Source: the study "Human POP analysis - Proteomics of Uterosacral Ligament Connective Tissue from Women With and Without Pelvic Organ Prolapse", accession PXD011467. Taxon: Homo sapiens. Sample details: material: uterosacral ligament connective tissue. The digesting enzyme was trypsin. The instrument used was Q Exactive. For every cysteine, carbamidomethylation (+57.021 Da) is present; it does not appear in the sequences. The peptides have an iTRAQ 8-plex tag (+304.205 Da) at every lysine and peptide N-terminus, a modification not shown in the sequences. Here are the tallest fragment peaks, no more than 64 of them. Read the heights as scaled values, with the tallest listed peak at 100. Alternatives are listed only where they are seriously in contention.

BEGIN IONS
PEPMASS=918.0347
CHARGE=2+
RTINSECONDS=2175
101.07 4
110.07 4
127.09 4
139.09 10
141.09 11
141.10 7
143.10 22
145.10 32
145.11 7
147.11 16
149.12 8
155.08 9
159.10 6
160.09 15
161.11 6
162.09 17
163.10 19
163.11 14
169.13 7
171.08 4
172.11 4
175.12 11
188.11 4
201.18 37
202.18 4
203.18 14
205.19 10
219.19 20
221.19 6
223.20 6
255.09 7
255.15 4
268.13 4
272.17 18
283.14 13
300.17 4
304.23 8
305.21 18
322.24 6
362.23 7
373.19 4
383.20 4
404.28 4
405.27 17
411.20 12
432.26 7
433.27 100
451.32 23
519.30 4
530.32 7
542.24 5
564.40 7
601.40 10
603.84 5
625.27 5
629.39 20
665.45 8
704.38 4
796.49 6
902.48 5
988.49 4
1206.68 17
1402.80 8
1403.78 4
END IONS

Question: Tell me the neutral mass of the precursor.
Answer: First m/z − 1.00728, then × 2: 1834.055 Da.

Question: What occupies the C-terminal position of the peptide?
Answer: Lysine, K.

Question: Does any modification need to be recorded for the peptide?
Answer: None.

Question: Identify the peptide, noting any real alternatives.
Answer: QPVPGQQMTLK (prob. 99%)

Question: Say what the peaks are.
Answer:
imm. Q 101.07
int. PGQ 283.14
whole tag 305.21
a(1) 405.27
int. PGQQ 411.20
b(1) 433.27
y(1) 451.32
b(2) 530.32
int. PGQQM 542.24
y(2) 564.40
a(3) 601.40
y(8) 2+ 603.84
b(3) 629.39
y(3) 665.45
y(4) 796.49
y(8) 1206.68
y(10) 1402.80

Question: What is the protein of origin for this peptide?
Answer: Complement C3 (C3, P01024), residues 574 to 584.